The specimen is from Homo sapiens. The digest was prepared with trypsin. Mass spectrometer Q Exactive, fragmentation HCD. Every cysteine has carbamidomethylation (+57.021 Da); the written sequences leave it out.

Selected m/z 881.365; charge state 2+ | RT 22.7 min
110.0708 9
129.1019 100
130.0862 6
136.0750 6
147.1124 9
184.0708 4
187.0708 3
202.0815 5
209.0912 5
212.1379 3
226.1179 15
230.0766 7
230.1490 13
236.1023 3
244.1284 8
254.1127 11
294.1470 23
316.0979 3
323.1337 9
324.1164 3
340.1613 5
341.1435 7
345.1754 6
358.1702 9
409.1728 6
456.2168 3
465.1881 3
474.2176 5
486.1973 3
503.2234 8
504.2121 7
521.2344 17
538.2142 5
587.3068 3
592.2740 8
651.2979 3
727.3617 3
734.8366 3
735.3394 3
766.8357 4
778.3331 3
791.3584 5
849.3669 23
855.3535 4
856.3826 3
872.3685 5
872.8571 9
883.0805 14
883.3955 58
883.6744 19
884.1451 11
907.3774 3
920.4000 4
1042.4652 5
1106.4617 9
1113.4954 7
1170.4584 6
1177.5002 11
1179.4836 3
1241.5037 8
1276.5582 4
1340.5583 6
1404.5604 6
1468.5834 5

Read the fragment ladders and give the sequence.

From precursor m/z 881.365 and charge 2+, the neutral mass comes to 1760.715 Da.

y ladder, read from the C-terminal end, beginning with water plus a proton (19.018):
y1 147.1124: +128.0946 = K
y2 294.1470: +147.0346 = M(+15.99)
y3 409.1728: +115.0258 = D
y4 538.2142: +129.0414 = E
y5 651.2979: +113.0837 = L/I
y7 855.3535: +204.0556 = tentatively G + M(+15.99), order unknown
y 1170.4584: +315.1049 = tentatively E + W, order unknown
y 1241.5037: +71.0453 = A
y 1404.5604: +163.0567 = Y
Delta mass, final y ion to intact peptide (MH+): 357.16 = a gap (residues unknown)

b series, N-terminal residue first, counted from a proton (1.007):
b2 230.0766: +229.0693 = tentatively D + N, order unknown
b3 358.1702: +128.0936 = K
b4 521.2344: +163.0642 = Y
b5 592.2740: +71.0396 = A
b7 778.3331: +186.0591 = tentatively A + D, or E + G, order unknown
b8 907.3774: +129.0443 = E
b 1468.5834: +561.2060 = a gap (residues unknown)
Last b -> MH+ - H2O (whole peptide): 275.13 = tentatively F + Q, or K + M(+15.99), order unknown

Combined: <229.0693>KYA<186.0591>E<204.0556>LEDM(ox)K. These steps give only the mass of each gap. I and L are not distinguished.

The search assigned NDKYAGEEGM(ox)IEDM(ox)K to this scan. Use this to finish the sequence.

The gap of 229.0693 is ND, calculated 229.070.
The gap of 186.0591 is GE, calculated 186.064.
The gap of 204.0556 is GM(ox), calculated 204.057.
Calculated mass 1760.723 Da; observed 1760.715 Da.

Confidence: near certain
Matched peaks: 129.1019: y1-H2O; 130.0862: y1-NH3; 136.0750: imm Y; 147.1124: y1; 202.0815: a2; 230.0766: b2; 230.1490: y2-CH4SO; 294.1470: y2; 340.1613: b3-H2O; 341.1435: b3-NH3; 345.1754: y3-CH4SO; 358.1702: b3; 409.1728: y3; 474.2176: y4-CH4SO; 503.2234: b4-H2O; 504.2121: b4-NH3; 521.2344: b4; 538.2142: y4; 592.2740: b5; 651.2979: y5; 734.8366: y13-CH4SO++; 735.3394: y13-CH4SO++ isotope; 766.8357: y13++; 778.3331: b7; 791.3584: y7-CH4SO; 849.3669: parent-CH4SO++; 855.3535: y7; 872.3685: parent-H2O++; 872.8571: parent-NH3++; 907.3774: b8; 920.4000: y8-CH4SO; 1106.4617: y10-CH4SO; 1170.4584: y10; 1177.5002: y11-CH4SO; 1241.5037: y11; 1340.5583: y12-CH4SO; 1404.5604: y12; 1468.5834: b13